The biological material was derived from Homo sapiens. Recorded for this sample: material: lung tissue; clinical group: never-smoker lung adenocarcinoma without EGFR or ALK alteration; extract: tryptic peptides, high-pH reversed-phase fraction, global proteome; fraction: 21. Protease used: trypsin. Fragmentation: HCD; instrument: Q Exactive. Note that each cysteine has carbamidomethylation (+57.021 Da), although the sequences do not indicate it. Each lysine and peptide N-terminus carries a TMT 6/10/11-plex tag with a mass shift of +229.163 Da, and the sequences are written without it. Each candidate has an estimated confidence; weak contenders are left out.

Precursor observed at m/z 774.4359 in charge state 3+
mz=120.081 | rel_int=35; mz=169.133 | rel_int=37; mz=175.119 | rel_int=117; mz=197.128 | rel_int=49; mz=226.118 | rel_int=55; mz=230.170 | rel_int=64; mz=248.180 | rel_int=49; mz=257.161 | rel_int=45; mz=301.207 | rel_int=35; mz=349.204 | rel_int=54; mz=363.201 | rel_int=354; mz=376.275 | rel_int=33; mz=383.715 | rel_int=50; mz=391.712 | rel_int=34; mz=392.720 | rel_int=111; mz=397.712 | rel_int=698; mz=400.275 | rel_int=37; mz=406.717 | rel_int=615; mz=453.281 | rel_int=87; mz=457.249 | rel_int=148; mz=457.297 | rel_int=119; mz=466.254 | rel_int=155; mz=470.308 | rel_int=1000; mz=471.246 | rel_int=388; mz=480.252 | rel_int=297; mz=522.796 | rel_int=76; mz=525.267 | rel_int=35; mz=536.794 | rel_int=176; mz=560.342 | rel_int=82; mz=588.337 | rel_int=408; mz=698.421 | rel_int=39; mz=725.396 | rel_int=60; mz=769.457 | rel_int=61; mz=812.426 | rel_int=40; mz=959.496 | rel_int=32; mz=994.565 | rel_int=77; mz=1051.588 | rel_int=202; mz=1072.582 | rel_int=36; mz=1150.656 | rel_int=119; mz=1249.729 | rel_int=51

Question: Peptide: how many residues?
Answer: It contains 20 residues.

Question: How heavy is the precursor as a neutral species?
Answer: Evaluating 3 × (m/z − 1.00728) gives 2320.286 Da.

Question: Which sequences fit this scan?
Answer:
* AVGMHSFLVVGPQALDPVVR	99%

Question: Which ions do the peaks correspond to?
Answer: imm. F 120.081, PV-CO internal 169.133, y1+ 175.119, PV internal 197.128, PQ internal 226.118, tag ion 230.170, y2-NH3+ 257.161, b1+ 301.207, b5++ 363.201, b6-H2O++ 397.712, b2+ 400.275, b6++ 406.717, y4-NH3+ 453.281, b3+ 457.297, y4+ 470.308, b7-H2O++ 471.246, b7++ 480.252, PQALD internal 525.267, b8++ 536.794, a4+ 560.342, b4+ 588.337, y6+ 698.421, b5+ 725.396, y7+ 769.457, b6+ 812.426, b7+ 959.496, y9+ 994.565, y10+ 1051.588, b8+ 1072.582, y11+ 1150.656, y12+ 1249.729

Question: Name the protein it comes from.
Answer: Haloacid dehalogenase-like hydrolase domain-containing protein 3 (HDHD3, Q9BSH5), residues 203 to 222.

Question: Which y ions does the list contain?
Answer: y1, y4, y6, y7, y9, y10, y11 and y12.

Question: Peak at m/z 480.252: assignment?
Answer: m/z 480.252 is labelled b7++, which refers to the first 7 residues (AVGMHSF), charge 2+.

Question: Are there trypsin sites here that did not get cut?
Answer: Count: 0.